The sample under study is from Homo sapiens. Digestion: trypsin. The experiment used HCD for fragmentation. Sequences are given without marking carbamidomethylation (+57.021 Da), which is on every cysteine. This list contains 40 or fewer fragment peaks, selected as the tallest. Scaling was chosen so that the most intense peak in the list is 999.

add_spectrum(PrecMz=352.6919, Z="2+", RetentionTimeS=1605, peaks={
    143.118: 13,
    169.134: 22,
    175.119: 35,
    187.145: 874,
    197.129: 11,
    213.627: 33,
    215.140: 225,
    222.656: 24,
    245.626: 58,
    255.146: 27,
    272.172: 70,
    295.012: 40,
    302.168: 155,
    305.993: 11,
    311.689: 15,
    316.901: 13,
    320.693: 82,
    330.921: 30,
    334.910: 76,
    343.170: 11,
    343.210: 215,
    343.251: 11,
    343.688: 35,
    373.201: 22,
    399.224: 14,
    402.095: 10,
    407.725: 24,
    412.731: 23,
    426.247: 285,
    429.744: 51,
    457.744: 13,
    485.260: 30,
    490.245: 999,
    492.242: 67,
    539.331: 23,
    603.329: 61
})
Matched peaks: 175.119: y1; 187.145: a2; 197.129: b2-H2O; 213.627: y4-CH4SO 2+; 215.140: b2; 245.626: y4 2+; 255.146: y2-NH3; 272.172: y2; 302.168: y5 2+; 320.693: parent-CH4SO 2+; 343.210: y3; 343.688: parent-H2O 2+; 426.247: y4-CH4SO; 490.245: y4; 539.331: y5-CH4SO; 603.329: y5
Match: TLM[+15.9949]APR - confident
PTMs: oxidation on M3
Elemental formula: C29H53N9O9S
Monoisotopic mass: 703.3687 Da
Bond coverage: 5 of 5
Protein match: Dual specificity protein phosphatase 14 (DUSP14, O95147)
Protein's organism: Homo sapiens
Observed mass: 703.369 Da
Residues whose order the peaks leave open: none